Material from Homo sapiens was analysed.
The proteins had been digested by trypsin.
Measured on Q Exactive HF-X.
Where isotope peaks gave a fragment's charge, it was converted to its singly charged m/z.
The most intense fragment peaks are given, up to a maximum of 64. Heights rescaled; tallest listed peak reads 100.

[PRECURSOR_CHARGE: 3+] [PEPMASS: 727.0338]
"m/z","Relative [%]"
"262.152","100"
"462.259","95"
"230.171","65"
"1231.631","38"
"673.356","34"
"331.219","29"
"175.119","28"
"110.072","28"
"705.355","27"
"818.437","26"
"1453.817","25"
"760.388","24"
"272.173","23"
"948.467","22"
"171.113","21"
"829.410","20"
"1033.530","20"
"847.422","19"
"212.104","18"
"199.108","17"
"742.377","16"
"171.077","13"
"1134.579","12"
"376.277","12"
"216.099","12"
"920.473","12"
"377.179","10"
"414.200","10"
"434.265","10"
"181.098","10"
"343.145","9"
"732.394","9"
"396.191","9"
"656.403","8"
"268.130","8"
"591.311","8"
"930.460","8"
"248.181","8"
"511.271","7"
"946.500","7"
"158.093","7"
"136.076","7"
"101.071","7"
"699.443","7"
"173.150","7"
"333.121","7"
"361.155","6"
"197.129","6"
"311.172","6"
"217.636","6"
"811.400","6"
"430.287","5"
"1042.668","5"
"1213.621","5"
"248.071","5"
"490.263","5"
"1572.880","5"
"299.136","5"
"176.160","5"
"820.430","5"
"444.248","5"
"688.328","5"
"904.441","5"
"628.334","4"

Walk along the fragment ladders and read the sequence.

The uncharged mass of the precursor at m/z 727.0338 (3+) is 2178.080 Da.

The y-ion series, read from the C-terminus, with a start of 19.018 (water plus a proton):
y1 175.119: +156.101 = R
y2 262.152: +87.033 = S
y3 377.179: +115.027 = D
y4 490.263: +113.084 = L/I
y5 591.311: +101.048 = T
y6 705.355: +114.044 = N
y7 818.437: +113.082 = L/I
y8 946.500: +128.063 = Q
y9 1033.530: +87.030 = S
y10 1134.579: +101.049 = T
y11 1231.631: +97.052 = P
What remains between the final y ion and the whole peptide (MH+)? 947.46 = a stretch that the mass alone does not identify

b series, read from the N-terminus, beginning at a proton (1.007):
b1 331.219: +330.212 = T with the terminal +229.16
b2 462.259: +131.040 = M
b4 673.356: +211.097 = a gap that could be N + P
b5 760.388: +87.032 = S
b6 847.422: +87.034 = S
b7 948.467: +101.045 = T

Combined: [+229.1629]-TM<gap 211.097>SSTPTSQLNTLDSR. These steps give only the mass of each gap. L is written for L/I.

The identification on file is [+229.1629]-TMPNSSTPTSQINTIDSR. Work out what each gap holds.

211.097 Da is PN, whose residues add up to 211.096.
Peptide mass: 2178.079 Da (calculated).

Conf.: 99%
Ion assignments:
immonium Q 101.071
y1-NH3 158.093
internal-TP-CO 171.113
y1 175.119
internal-TP-H2O 181.098
internal-TP 199.108
internal-PN 212.104
internal-SQ 216.099
whole tag 230.171
y2 262.152
internal-PNS 299.136
b1 331.219
internal-MPN 343.145
y3 377.179
internal-PTSQ 414.200
a2 434.265
b2-H2O 444.248
b2 462.259
y4 490.263
y5 591.311
b4 673.356
y6-NH3 688.328
y6 705.355
a5 732.394
b5-H2O 742.377
b5 760.388
y7 818.437
b6-H2O 829.410
b6 847.422
a7 920.473
b7-H2O 930.460
y8 946.500
b7 948.467
y9 1033.530
y10 1134.579
y11-H2O 1213.621
y11 1231.631